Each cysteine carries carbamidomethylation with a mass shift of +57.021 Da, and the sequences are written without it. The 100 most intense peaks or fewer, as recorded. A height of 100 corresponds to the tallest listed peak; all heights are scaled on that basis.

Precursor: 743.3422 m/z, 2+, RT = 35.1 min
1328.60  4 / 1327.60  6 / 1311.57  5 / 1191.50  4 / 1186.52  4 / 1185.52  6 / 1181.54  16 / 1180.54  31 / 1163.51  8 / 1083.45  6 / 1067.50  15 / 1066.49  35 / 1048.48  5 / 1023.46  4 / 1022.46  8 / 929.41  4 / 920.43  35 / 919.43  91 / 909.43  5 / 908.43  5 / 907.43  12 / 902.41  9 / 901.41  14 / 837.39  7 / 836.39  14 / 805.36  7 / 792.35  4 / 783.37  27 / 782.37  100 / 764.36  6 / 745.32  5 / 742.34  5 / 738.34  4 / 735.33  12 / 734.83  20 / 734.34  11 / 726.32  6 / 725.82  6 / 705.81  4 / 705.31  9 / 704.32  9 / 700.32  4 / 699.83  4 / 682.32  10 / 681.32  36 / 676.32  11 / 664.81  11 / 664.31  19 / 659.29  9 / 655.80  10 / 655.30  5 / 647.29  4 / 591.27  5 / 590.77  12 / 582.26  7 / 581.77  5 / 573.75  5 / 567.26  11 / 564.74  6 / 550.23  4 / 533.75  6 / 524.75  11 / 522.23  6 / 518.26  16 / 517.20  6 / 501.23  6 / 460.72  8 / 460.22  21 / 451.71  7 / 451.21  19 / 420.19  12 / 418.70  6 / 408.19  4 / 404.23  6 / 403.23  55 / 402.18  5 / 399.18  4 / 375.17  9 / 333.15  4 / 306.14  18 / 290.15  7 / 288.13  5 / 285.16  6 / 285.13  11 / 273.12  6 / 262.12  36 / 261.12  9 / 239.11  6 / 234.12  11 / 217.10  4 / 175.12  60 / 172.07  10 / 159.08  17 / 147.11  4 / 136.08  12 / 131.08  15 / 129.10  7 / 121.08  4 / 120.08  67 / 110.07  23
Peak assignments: y(6) = 782.37 | y(7) = 919.43 | imm. F = 120.08 | y(1) = 175.12 | y(3) = 403.23 | y(5) = 681.32 | int. FN = 262.12 | y(7) M+1 = 920.43 | y(8) = 1066.49 | y(9) = 1180.54 | y(6) M+1 = 783.37 | imm. H = 110.07 | y(7)^2 = 460.22 | p-NH3^2 = 734.83 | y(7)-H2O^2 = 451.21 | y(10)^2 = 664.31 | b(3) = 306.14 | b(2) = 159.08 | y(9) M+1 = 1181.54 | y(4) = 518.26 | y(8) M+1 = 1067.50 | a(2) = 131.08 | y(7)-H2O = 901.41 | b(4) = 420.19 | imm. Y = 136.08 | p-NH3^2 M+1 = 735.33 | y(9)^2 = 590.77 | int. FN-CO = 234.12 | b(5) = 567.26 | y(10)^2 M+1 = 664.81 | p-H2O^2 = 734.34 | int. FH = 285.13 | y(8)-H2O^2 = 524.75 | a(6) = 676.32 | y(10)-NH3^2 = 655.80 | y(5) M+1 = 682.32 | b(6) = 704.32 | y(7)-H2O M+1 = 902.41 | y(7)^2 M+1 = 460.72 | y(9)-NH3 = 1163.51 | y(9)-NH3^2 = 582.26 | b(7) = 805.36 | y(2) = 290.15 | y(7)-H2O^2 M+1 = 451.71 | y(10) = 1327.60 | y(8)^2 = 533.75 | y(4)-NH3 = 501.23 | y(6)-H2O = 764.36 | y(2)-NH3 = 273.12 | b(9) = 1083.45 | int. HT = 239.11 | int. HTYD = 517.20 | y(3) M+1 = 404.23 | y(10)-H2O^2 = 655.30 | y(9)^2 M+1 = 591.27 | b(11) = 1311.57 | y(9)-H2O^2 = 581.77 | b(3)-H2O = 288.13 | b(4)-H2O = 402.18 | y(8)-H2O = 1048.48 | int. NFH = 399.18 | int. AFN = 333.15 | y(10) M+1 = 1328.60 | y(11)^2 M+1 = 700.32 | y(11)^2 = 699.83 | imm. F M+1 = 121.08 | b(5)-NH3 = 550.23
Peptide candidates:
1. SAFNFHTYDIDR | almost certain, 99%
PTMs: none
Monoisotopic mass: 1484.6684 Da
Mass error: +0.9 ppm
Intensity explained: 85%
Bonds covered: 11 of 11
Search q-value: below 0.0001

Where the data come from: Organism: Prevotella intermedia ATCC 25611 = DSM 20706. Conditions of this sample: strain: ATCC 25611; medium: brain-heart infusion and tryptic soy broth with hemin, vitamin K and cysteine; time: 24 h growth. Proteolytic enzyme: trypsin. MS used: Orbitrap Fusion Lumos.